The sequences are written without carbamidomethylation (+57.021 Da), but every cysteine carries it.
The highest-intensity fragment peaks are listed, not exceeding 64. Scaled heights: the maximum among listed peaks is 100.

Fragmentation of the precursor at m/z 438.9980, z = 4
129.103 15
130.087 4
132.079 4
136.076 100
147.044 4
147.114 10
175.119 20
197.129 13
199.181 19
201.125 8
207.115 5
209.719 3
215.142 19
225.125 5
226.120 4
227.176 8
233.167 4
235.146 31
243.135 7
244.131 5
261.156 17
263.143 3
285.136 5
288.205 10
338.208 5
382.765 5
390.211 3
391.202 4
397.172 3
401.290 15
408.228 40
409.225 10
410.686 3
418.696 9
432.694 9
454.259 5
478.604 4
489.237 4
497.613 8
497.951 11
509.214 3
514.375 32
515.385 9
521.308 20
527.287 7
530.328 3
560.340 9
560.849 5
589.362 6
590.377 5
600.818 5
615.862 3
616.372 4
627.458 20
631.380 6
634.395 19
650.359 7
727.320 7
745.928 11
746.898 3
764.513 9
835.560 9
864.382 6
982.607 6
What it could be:
1. YVGGQEHFAHLLILR [99%]
Monoisotopic mass: 1751.9471 Da
Share of listed intensity explained: 50%
Bonds covered: 11 of 14
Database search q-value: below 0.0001
Source protein: Alpha-1-acid glycoprotein 1 (ORM1, P02763)
Protein positions: 109-123
Organism: Homo sapiens
Precursor neutral mass: 1751.963 Da
Assignments:
Imm-Y: 136.076
y1+: 175.119
internal LL-CO: 199.181
internal LL: 227.176
a2+: 235.146
b2+: 263.143
internal HF: 285.136
y2+: 288.205
y6++: 382.765
y3+: 401.290
y12+++: 478.604
y13+++: 497.613
y13+++ isotope: 497.951
y4+: 514.375
y9++: 560.340
y10-H2O++: 615.862
y5+: 627.458
y13++: 745.928
y6+: 764.513
y7+: 835.560
y8+: 982.607

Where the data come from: The sample originates from Homo sapiens. The sample: material: kidney biopsy, formalin-fixed paraffin-embedded; clinical group: focal segmental glomerulosclerosis (children). Digested with trypsin. MS/MS on Q Exactive HF, fragmentation by HCD.